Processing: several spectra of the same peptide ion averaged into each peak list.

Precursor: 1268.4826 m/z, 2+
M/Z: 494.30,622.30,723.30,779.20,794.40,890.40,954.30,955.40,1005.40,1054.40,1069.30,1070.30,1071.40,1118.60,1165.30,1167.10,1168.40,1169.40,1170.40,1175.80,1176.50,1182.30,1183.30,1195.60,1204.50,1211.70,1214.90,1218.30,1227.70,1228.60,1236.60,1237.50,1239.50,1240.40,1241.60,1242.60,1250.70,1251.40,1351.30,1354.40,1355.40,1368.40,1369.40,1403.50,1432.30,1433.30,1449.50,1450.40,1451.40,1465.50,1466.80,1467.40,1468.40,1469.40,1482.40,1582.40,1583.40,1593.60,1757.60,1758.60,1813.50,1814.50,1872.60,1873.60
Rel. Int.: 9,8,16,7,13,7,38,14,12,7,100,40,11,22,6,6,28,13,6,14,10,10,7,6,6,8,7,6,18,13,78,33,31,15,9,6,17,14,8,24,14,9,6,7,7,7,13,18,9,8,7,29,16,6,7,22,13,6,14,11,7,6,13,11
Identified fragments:
y4	494.30
y5	622.30
y6	723.30
y7	794.40
y8	954.30
y9	1069.30
y10	1168.40
y11	1239.50
y12	1354.40
y13	1482.40
y15	1757.60
y16	1872.60
y19^2	1118.60
y20^2	1175.80
y21^2	1211.70
b7	779.20
b9	1054.40
b10	1182.30
b12	1368.40
b13	1467.40
b14	1582.40
b16	1813.50
y13-17	1465.50
y14-17	1593.60
b10-17	1165.30
b12-17	1351.30
b13-18	1449.50
b13-17	1450.40
y8 iso1	955.40
y9 iso1	1070.30
y10 iso1	1169.40
b10 iso1	1183.30
y11 iso1	1240.40
y12 iso1	1355.40
b12 iso1	1369.40
b13-17 iso1	1451.40
b13 iso1	1468.40
b14 iso1	1583.40
y15 iso1	1758.60
b16 iso1	1814.50
y16 iso1	1873.60
Candidate sequences: {"NADM(ox)SEDM(ox)QQDAVDC(cam)ATQAM(ox)EK": "very strong, 99%"}
Molecular formula: C95H154N28O45S4
Monoisotopic mass: 2534.9506 Da
Bonds covered: 15 of 21
Protein: Dynein light chain 2, cytoplasmic (Dynll2, Q78P75)
Protein's organism: Rattus norvegicus
Order taken from the database: M4-E6, M8-Q9, A19-K22

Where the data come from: Species sampled: Rattus norvegicus. Fragment ions were generated by CID. Fragment masses are of low resolution, good to about 0.5 m/z.